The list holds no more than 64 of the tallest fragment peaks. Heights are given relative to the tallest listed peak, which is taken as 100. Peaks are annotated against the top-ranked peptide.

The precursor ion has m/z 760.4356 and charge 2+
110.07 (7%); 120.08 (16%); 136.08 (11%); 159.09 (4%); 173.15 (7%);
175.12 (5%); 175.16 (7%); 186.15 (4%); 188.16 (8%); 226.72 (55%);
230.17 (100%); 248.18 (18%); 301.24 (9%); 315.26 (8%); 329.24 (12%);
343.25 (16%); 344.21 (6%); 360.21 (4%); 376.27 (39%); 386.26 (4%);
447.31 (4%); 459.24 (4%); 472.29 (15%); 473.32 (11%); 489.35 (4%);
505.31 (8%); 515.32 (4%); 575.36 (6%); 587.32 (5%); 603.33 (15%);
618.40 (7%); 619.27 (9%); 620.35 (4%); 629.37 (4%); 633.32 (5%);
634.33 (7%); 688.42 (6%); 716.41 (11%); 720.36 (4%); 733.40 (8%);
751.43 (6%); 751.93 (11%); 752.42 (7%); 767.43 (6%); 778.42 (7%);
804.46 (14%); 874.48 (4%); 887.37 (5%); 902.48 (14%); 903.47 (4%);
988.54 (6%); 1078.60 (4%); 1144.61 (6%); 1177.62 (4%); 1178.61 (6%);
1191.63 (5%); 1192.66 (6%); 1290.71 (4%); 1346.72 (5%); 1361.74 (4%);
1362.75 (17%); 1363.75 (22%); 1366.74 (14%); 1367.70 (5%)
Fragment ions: 230.17: tag ion, 315.26: a1+, 343.25: b1+, 376.27: y1+, 472.29: b2+, 505.31: y2+, 603.33: b3+, 618.40: y3+, 688.42: a4+, 716.41: b4+, 751.43: p-H2O++, 751.93: p-NH3++, 752.42: p-NH3++ M+1, 804.46: y5+, 874.48: a6+, 902.48: b6+, 1144.61: b8+, 1177.62: y8+
Interpretation: (+229.16)-IEMIGELEK(+229.16)
Reliability: 0.90
Other contenders: -
Modifications: a TMT 6/10/11-plex tag on the N-terminus and a TMT 6/10/11-plex tag on K9
Calculated mass: 1518.8733 Da
Precursor error: -11.0 ppm
Intensity explained: 43%
Backbone bonds with an ion: 7 of 8
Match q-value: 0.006
Neutral mass: 1518.857 Da

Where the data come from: Sample origin: Arabidopsis thaliana. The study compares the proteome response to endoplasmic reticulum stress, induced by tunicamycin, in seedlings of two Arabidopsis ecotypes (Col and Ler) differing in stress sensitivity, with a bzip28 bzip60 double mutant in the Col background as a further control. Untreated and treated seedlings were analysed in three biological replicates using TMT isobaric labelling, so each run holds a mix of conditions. The sample: material: whole seedlings. Protease used: trypsin. The instrument was Q Exactive, and the fragmentation method was HCD.